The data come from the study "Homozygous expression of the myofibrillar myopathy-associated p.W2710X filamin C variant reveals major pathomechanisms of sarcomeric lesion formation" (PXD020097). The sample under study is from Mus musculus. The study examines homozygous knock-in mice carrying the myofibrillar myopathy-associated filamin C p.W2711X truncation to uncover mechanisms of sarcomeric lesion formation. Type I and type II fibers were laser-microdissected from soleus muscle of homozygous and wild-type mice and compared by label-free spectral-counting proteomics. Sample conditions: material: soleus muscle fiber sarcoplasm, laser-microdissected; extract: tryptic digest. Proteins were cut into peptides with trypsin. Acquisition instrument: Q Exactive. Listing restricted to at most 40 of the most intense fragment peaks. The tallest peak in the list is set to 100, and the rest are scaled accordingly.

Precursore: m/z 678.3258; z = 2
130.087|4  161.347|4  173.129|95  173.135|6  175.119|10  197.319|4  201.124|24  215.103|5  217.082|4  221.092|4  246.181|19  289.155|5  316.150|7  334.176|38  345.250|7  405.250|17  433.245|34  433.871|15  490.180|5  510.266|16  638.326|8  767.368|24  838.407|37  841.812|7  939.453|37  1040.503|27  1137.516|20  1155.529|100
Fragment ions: a2 at 173.129, y1 at 175.119, b2 at 201.124, internal VD at 215.103, internal DT at 217.082, b3 at 316.150, y4 at 510.266, y5 at 638.326, y6 at 767.368, y7 at 838.407, y8 at 939.453, y9 at 1040.503, y10-H2O at 1137.516, y10 at 1155.529
Sequences that fit: {"TVDTTAEQTSFR": "very high"}
Modifications: none | Molecular formula: C56H90N16O23 | Precursor mass error: +0.4 ppm | Matched intensity: 71% | Protein match: Titin (Ttn, A2ASS6) | Residues: 14833-14844 | Observed mass: 1354.637 Da | Residues the ladder does not order: T1-V2, T9-F11